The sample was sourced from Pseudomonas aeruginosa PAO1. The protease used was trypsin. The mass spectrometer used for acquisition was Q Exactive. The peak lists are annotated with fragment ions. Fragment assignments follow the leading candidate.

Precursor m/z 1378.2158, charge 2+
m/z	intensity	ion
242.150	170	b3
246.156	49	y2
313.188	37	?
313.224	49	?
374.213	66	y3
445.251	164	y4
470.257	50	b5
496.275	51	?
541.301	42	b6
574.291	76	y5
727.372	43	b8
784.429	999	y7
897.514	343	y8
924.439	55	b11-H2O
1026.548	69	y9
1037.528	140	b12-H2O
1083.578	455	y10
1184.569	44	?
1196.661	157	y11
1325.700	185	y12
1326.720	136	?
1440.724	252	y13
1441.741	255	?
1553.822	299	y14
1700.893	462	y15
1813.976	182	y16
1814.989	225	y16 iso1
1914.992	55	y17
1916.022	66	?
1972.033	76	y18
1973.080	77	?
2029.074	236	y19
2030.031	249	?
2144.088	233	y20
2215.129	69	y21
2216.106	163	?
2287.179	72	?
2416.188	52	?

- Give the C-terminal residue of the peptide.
  R, that is, arginine.

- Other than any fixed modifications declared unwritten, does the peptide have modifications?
  No.

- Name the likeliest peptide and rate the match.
  AGLVEAADGGTLFLDEIGELPLEAQAR, probability 0.99

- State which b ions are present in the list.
  b3, b5, b6 and b8.

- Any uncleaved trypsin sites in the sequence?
  None were missed.

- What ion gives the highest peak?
  Ion y7 is the peak at m/z 784.429: the last 7 residues (PLEAQAR), charge 1+.

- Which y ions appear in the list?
  y2, y3, y4, y5, y7, y8, y9, y10, y11, y12, y13, y14, y15, y16, y17, y18, y19, y20 and y21.